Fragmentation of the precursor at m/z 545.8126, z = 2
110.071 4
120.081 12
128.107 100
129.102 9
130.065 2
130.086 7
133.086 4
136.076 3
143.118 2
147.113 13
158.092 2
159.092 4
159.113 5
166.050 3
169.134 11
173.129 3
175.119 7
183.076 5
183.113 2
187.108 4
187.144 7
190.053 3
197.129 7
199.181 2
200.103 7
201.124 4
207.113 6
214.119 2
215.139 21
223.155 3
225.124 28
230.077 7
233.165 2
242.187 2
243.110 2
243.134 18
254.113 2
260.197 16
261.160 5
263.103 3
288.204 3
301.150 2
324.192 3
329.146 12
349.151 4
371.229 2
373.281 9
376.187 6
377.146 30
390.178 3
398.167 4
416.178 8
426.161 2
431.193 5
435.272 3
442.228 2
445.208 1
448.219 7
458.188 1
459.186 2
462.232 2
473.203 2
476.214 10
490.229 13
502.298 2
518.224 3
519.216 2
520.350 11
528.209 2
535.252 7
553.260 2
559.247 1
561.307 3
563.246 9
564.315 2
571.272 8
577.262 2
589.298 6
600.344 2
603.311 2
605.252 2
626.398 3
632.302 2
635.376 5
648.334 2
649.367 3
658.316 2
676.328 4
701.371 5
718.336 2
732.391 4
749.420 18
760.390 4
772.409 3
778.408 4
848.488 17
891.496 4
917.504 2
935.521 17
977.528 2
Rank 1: (+42.01)-ISVNDFIIK
How sure: 0.99
Competing matches: none
Molecular formula: C51H83N11O15
Mass error: +3.3 ppm
From protein: Dihydrolipoyllysine-residue acetyltransferase component of pyruvate dehydrogenase complex, mitochondrial (DLAT, P10515)
Position in protein: 474-482
Organism: Homo sapiens
Observed mass: 1089.611 Da
Labelled peaks:
* 147.113 = y1 +K
* 260.197 = y2 +I
* 373.281 = y3 +I
* 520.350 = y4 +F
* 635.376 = y5 +D
* 749.420 = y6 +N
* 848.488 = y7 +V
* 935.521 = y8 +S
* 243.134 = b2 +(+42.01)-IS
* 571.272 = b5 +VND
* 718.336 = b6 +F
* 129.102 = y1-H2O
* 130.086 = y1-NH3
* 242.187 = y2-H2O
* 732.391 = y6-NH3
* 917.504 = y8-H2O
* 225.124 = b2-H2O
* 324.192 = b3-H2O
* 553.260 = b5-H2O
* 128.107 = a1
* 215.139 = a2
* 159.113 = internal SV-CO
* 187.108 = internal SV
* 214.119 = internal VN
* 230.077 = internal ND
* 233.165 = internal FI-CO
* 261.160 = internal FI
* 263.103 = internal DF
* 301.150 = internal SVN
* 329.146 = internal VND
* 376.187 = internal DFI
* 377.146 = internal NDF
* 416.178 = internal SVND
* 476.214 = internal VNDF
* 490.229 = internal NDFI
* 120.081 = imm. F

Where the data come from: The sample under study is from Homo sapiens. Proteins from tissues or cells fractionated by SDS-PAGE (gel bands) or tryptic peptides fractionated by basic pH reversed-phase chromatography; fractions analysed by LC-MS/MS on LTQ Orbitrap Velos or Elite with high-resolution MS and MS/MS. The sample: clinical group: histologically normal; time: adult; material: heart; extract: SDS-PAGE gel protein fractionation; method: gel fractionation, LTQ Orbitrap Elite; fraction: 10. Digestion of the proteins employed trypsin. Precursor fragmentation: HCD.